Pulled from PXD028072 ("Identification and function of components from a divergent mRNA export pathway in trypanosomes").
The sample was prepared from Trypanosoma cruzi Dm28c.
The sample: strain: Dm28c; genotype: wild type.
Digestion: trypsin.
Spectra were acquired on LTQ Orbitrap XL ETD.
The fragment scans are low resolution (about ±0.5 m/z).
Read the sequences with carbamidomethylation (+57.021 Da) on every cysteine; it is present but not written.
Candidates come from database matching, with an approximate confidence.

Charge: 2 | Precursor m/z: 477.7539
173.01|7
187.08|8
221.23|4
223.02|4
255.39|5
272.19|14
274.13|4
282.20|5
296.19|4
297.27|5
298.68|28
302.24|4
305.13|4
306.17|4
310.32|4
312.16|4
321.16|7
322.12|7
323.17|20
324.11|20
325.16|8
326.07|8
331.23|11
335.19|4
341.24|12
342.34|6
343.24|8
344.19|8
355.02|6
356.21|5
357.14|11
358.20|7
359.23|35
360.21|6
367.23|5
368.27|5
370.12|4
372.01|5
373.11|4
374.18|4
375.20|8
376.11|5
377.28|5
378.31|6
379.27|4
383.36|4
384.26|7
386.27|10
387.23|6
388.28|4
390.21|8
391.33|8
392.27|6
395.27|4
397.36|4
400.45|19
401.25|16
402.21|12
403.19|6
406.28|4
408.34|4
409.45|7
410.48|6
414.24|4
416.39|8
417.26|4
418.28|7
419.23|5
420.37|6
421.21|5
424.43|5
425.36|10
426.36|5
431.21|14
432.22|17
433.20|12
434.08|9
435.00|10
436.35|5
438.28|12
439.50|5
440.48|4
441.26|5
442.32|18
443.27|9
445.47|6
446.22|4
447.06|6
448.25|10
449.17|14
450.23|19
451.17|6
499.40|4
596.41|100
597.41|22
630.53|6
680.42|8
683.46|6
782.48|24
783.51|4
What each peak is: y2+ = 272.19, y3+ = 386.27, y4+ = 499.40, y5+ = 596.41, y7+ = 782.48, y8++ = 442.32, b4+ = 359.23, b7+ = 683.46, b4-H2O+ = 341.24, b5-H2O+ = 438.28, a4+ = 331.23, b4+ iso1 = 360.21, y5+ iso1 = 597.41, y7+ iso1 = 783.51
Proposed sequence: ATGEPLNPR [confident]
PTMs: none
Formula: C40H67N13O14
Mass error: +0.2 ppm
Share of listed intensity explained: 31%
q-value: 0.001
From protein: Thermostable carboxypeptidase 1 (TCDM_03978, V5BMG6)
Organism: Trypanosoma cruzi
Order not shown by the fragments: G3-E4, P8-R9